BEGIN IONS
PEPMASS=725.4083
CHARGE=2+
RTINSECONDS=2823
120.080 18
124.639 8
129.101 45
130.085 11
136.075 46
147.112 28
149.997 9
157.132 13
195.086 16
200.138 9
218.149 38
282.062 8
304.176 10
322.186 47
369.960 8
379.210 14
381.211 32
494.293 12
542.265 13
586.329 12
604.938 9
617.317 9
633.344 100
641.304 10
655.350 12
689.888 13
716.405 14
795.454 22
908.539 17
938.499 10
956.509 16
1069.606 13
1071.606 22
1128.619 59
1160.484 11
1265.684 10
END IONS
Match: ALHGYLTSLLYAK
Match probability: 0.99
Other possibilities: none
Mods: none
Calculated monoisotopic mass: 1448.8028 Da
Precursor mass error: -0.5 ppm
Explained intensity: 86%
Protein: Proteasome subunit beta (pbs-7, P90868)
Species: Caenorhabditis elegans
Fragment matches:
129.10 y1-H2O
130.09 y1-NH3
136.08 imm(Y)
147.11 y1
157.13 a2
195.09 internal HG
200.14 y2-H2O
218.15 y2
304.18 b3-H2O
322.19 b3
379.21 b4
381.21 y3
494.29 y4
542.27 b5
633.34 y11^2
655.35 b6
689.89 y12^2
716.41 p-H2O^2
795.45 y7
908.54 y8
938.50 b9-H2O
956.51 b9
1069.61 b10
1071.61 y9
1128.62 y10
1265.68 y11

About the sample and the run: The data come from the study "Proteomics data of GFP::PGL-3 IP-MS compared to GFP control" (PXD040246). Sample species: Caenorhabditis elegans. Sample details: material: embryos; treatment: heat stress (26 °C); extract: GFP-Trap immunoprecipitation. enzyme=trypsin. MS2 spectra: HCD, acquired on Orbitrap Exploris 480.